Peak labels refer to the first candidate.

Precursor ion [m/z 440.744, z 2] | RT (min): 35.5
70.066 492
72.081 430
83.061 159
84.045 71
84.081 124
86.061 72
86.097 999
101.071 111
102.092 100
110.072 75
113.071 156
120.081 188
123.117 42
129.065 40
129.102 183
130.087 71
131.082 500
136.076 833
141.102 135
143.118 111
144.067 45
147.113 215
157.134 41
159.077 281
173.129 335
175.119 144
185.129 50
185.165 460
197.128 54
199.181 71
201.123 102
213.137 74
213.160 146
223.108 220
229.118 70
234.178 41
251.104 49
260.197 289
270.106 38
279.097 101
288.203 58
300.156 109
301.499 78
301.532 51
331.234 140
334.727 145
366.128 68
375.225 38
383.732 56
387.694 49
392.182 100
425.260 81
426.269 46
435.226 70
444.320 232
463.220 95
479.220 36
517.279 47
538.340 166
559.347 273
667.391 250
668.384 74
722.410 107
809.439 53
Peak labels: 84.081: Imm-K-NH3, 86.097: Imm-L/I, 129.102: y1-H2O, 130.087: y1-NH3, 131.082: a2, 136.076: Imm-Y, 147.113: y1, 159.077: b2, 260.197: y2, 300.156: int(DLA), 331.234: y3, 366.128: int(SYD), 392.182: int(YDL), 444.320: y4, 463.220: int(YDLA), 559.347: y5, 722.410: y6, 809.439: y7
ID: ASYDLALK
Estimated confidence: 0.99
Also possible: none
Matched intensity: 46% | Bonds covered: 7 of 7 | Measured neutral mass: 879.473 Da | Order taken from the database: none

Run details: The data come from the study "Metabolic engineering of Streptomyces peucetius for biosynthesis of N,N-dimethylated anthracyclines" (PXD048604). Organism(s): Streptomyces peucetius subsp. caesius. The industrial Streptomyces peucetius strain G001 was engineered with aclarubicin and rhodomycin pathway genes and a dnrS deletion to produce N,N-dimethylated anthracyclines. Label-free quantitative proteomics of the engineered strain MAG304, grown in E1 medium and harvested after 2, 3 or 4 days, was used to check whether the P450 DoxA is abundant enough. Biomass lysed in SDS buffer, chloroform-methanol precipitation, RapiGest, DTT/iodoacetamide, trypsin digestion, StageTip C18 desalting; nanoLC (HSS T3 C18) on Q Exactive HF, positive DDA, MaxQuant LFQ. The digesting enzyme was trypsin. MS/MS on Q Exactive HF, fragmentation by HCD.